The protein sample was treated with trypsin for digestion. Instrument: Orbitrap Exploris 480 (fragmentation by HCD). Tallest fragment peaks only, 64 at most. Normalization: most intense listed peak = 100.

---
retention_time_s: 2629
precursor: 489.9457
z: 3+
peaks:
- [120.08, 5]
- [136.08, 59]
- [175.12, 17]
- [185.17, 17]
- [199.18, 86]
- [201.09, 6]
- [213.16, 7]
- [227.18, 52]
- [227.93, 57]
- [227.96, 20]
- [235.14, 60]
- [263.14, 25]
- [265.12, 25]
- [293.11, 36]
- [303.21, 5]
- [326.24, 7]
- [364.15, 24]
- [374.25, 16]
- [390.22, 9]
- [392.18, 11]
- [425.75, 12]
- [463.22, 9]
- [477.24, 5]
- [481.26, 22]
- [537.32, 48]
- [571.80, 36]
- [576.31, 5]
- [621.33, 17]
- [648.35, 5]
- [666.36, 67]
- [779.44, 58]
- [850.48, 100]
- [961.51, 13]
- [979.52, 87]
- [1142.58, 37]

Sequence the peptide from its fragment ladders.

For the precursor at m/z 489.9457 in charge state 3+, the neutral mass is 1466.815 Da.

The y-ion series, read from the C-terminus, with a start of 19.018 (water plus a proton):
y1 175.12: +156.10 = R
y2 303.21: +128.09 = K
y3 374.25: +71.04 = A
y4 537.32: +163.07 = Y
y5 666.36: +129.04 = E
y6 779.44: +113.08 = L/I
y7 850.48: +71.04 = A
y8 979.52: +129.04 = E
y9 1142.58: +163.06 = Y
Taking the last y ion from MH+ leaves 325.24 = a stretch of undetermined residues

Reading the b ions from the N-terminus, with a proton (1.007) as the start:
b2 227.18: +226.17 = a mass that would fit L/I + L/I
b3 326.24: +99.06 = V

These singly charged ions give only part of the sequence: (226.17 Da)VYEALEYAKR. I and L are not distinguished.

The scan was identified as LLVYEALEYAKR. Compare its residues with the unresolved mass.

Gap 226.17 -> LL (226.168)
Peptide mass: 1466.813 Da (calculated).

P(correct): 99%
Assigned peaks:
mz,ion
850.48,y7
979.52,y8
199.18,a2
666.36,y5
235.14,internal-VY-28
136.08,Y immonium
779.44,y6
227.18,b2
537.32,y4
1142.58,y9
571.80,y9(2+)
293.11,internal-YE
265.12,internal-YE-28
263.14,internal-VY
364.15,internal-YEA
481.26,y8-18(2+)
175.12,y1
621.33,y10(2+)
185.17,internal-LV-28
374.25,y3
961.51,y8-18
425.75,y7(2+)
392.18,internal-VYE
463.22,internal-VYEA
390.22,y6(2+)
326.24,b3
213.16,internal-LV
201.09,internal-EA
303.21,y2
648.35,y5-18
477.24,internal-YEAL